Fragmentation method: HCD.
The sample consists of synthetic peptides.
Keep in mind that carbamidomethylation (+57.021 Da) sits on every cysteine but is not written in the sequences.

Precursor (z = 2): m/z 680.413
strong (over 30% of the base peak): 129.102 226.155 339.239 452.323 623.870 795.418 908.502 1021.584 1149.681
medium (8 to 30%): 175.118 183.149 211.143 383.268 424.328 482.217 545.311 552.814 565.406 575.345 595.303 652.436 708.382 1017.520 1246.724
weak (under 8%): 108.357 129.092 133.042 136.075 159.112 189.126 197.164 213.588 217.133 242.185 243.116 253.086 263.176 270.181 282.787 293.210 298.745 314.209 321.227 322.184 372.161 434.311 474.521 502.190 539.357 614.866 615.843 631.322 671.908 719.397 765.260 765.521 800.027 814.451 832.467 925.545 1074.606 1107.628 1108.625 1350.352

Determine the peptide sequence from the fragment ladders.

In neutral form, the 2+ precursor at m/z 680.413 has a mass of 1358.811 Da.

The y series goes from the C-terminus, and its starting value is water plus a proton (19.018):
y1 175.118: +156.100 = R
y2 322.184: +147.066 = F
y3 482.217: +160.033 = C(+57.02)
y4 595.303: +113.086 = L/I
y5 708.382: +113.079 = L/I
y6 795.418: +87.036 = S
y7 908.502: +113.084 = L/I
y8 1021.584: +113.082 = L/I
y9 1149.681: +128.097 = K
y10 1246.724: +97.043 = P
Gap from the last y ion to MH+: 113.09 = L/I

Starting from a proton (1.007), the b series reads from the N-terminus:
b2 211.143: +210.136 = a gap that may be L/I + P (this step gives no order)
b3 339.239: +128.096 = K
b4 452.323: +113.084 = L/I
b5 565.406: +113.083 = L/I
b6 652.436: +87.030 = S
b7 765.521: +113.085 = L/I

The match is the peptide IPKLLSLLCFR. Its calculated mass is 1358.811 Da. Telling L from I takes more than these masses.

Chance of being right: 99%
Interpreted peaks: Imm-C(cam) (133.042) | y1+ (175.118) | a2+ (183.149) | b2+ (211.143) | internal-PK (226.155) | internal-KL (242.185) | internal-LLS (314.209) | b3-H2O+ (321.227) | y2+ (322.184) | b3+ (339.239) | b7++ (383.268) | a4+ (424.328) | b4-H2O+ (434.311) | b4+ (452.323) | y3+ (482.217) | internal-PKLLS (539.357) | b5+ (565.406) | y9++ (575.345) | y4+ (595.303) | y10-H2O++ (614.866) | y10++ (623.870) | b6+ (652.436) | y5+ (708.382) | b7+ (765.521) | y6+ (795.418) | y7+ (908.502) | y8+ (1021.584) | y9+ (1149.681) | y10+ (1246.724)